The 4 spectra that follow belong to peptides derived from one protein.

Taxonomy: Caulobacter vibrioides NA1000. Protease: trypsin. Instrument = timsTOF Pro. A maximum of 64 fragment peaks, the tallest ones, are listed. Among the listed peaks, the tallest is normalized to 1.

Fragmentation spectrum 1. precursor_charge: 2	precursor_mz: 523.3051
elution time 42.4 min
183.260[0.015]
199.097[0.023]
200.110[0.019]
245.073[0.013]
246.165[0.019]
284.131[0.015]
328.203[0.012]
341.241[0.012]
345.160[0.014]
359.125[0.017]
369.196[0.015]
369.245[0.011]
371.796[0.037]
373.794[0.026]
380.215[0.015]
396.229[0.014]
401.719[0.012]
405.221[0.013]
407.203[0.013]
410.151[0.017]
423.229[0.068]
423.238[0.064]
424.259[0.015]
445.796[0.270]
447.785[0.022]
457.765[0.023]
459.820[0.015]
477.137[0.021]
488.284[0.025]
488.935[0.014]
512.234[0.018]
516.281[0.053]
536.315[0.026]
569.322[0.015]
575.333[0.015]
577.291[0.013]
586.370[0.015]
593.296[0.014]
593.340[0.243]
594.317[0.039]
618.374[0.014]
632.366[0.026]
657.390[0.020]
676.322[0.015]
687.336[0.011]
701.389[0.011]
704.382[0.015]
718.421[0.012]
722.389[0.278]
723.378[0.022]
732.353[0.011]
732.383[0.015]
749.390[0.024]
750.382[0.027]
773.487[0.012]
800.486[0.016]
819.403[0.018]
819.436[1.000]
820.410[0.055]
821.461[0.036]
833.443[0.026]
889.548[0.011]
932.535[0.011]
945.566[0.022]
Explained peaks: 423.24 y3 +FTR, 536.32 y4 +L, 593.34 y5 +G, 722.39 y6 +E, 819.44 y7 +P, 932.54 y8 +L, 405.22 y3-H2O, 575.33 y5-H2O, 704.38 y6-H2O, 457.77 y8-H2O²⁺
Assignment: LLPEGLFTR [0.99]

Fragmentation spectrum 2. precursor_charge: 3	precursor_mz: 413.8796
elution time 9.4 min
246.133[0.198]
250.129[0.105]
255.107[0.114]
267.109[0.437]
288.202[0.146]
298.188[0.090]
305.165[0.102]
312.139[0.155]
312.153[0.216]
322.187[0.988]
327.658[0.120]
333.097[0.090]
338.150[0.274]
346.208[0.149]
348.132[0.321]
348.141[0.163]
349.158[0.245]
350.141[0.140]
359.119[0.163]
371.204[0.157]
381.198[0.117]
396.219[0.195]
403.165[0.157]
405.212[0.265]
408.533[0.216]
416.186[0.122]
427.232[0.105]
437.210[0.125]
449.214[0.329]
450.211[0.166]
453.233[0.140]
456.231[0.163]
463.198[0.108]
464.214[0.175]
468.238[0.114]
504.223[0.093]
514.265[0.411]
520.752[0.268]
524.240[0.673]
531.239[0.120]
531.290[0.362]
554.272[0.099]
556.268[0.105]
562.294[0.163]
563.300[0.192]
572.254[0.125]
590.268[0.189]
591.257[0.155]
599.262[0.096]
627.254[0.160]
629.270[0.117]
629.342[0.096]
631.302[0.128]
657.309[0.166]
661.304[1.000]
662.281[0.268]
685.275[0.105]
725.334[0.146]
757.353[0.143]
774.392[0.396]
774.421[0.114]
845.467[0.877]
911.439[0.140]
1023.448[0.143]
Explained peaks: 322.19 y2 +FR, 437.21 y3 +D, 524.24 y4 +S, 661.30 y5 +H, 774.39 y6 +L, 911.44 y7 +H, 456.23 y7²⁺, 520.75 y8²⁺ +E, 556.27 y9²⁺ +A, 305.17 y2-NH3, 757.35 y6-NH3, 1023.45 y8-NH3, 312.15 b3-NH3, 449.21 b4-NH3, 562.29 b5-NH3
Assignment: KAEHLHSDFR [0.99]

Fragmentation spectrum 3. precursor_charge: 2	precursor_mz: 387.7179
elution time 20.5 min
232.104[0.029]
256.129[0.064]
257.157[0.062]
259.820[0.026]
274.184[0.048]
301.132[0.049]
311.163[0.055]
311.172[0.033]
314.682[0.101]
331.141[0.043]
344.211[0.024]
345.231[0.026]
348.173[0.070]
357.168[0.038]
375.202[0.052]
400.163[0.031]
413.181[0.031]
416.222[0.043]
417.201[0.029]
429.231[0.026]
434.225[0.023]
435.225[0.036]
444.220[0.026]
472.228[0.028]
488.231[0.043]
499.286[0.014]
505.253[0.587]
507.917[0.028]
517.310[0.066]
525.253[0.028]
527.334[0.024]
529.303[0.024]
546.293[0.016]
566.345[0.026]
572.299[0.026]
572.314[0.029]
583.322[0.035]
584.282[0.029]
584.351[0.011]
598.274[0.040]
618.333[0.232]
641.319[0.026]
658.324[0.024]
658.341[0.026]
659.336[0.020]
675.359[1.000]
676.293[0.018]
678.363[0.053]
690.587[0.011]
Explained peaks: 274.18 y2 +VR, 434.23 y3 +C[Carbamidomethyl], 505.25 y4 +A, 618.33 y5 +L, 675.36 y6 +G, 257.16 y2-NH3, 488.23 y4-NH3, 658.34 y6-NH3, 331.14 internal AC[Carbamidomethyl]V
Assignment: VGLAC[Carbamidomethyl]VR [0.99]

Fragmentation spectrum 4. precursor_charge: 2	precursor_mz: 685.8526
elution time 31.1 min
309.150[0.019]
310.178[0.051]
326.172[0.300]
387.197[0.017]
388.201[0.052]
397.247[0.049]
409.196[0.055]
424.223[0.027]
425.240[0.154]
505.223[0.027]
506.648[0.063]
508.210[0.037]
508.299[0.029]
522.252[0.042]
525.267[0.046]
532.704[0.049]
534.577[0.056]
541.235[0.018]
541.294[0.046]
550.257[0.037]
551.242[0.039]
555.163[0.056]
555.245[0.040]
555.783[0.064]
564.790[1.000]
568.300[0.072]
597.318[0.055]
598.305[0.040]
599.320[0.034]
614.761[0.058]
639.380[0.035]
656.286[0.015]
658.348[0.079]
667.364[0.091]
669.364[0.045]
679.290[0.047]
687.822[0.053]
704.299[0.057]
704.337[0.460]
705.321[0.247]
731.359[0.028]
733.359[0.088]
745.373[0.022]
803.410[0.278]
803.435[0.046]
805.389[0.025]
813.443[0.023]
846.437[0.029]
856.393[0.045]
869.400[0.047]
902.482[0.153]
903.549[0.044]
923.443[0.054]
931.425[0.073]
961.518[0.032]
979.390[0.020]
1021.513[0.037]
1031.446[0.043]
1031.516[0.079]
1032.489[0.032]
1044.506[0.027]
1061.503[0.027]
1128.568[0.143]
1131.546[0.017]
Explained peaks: 387.20 y3 +PDR, 550.26 y4 +Y, 704.34 y6 +PG, 803.41 y7 +V, 902.48 y8 +V, 1031.52 y9 +E, 1128.57 y10 +P, 564.79 y10²⁺, 568.30 b5, 667.36 b6 +V, 555.78 y10-H2O²⁺, 803.44 b8-H2O, 326.17 internal PEV, 425.24 internal PEVV
Assignment: IEPEVVPGYPDR [0.99]

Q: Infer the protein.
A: site-specific DNA-methyltransferase (adenine-specific) (CCNA_00869, A0A0H3C6H9).

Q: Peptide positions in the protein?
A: LLPEGLFTR (202-210), VGLACVR (450-456), KAEHLHSDFR (641-650), IEPEVVPGYPDR (904-915).

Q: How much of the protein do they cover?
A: 38 of 985 residues, which is 4%.